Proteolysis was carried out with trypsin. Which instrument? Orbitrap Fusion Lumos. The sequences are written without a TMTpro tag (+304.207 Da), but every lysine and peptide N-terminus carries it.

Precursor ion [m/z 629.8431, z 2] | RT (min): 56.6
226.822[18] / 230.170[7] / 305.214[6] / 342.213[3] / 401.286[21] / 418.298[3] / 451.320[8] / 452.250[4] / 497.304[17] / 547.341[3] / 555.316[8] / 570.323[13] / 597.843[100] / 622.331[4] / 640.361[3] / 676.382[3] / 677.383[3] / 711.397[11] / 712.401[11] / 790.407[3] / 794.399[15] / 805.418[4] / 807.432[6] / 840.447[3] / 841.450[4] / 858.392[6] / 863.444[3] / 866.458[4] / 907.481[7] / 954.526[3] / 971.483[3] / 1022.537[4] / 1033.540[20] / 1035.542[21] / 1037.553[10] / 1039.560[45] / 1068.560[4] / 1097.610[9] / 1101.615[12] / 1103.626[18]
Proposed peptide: M[+15.9949]YQDLIR [90%]
PTMs: oxidation on M1; Monoisotopic mass: 1257.6712 Da; Error: +0.4 ppm; Share of listed intensity explained: 38%; Bonds covered: 3 of 6; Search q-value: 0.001
Fragment ions: 305.21 = tag ion, 401.29 = y3+, 452.25 = b1+, 597.84 = precursor-CH4SO++, 790.41 = y6-NH3+, 794.40 = b4-CH4SO+, 807.43 = y6+, 858.39 = b4+, 907.48 = b5-CH4SO+, 971.48 = b5+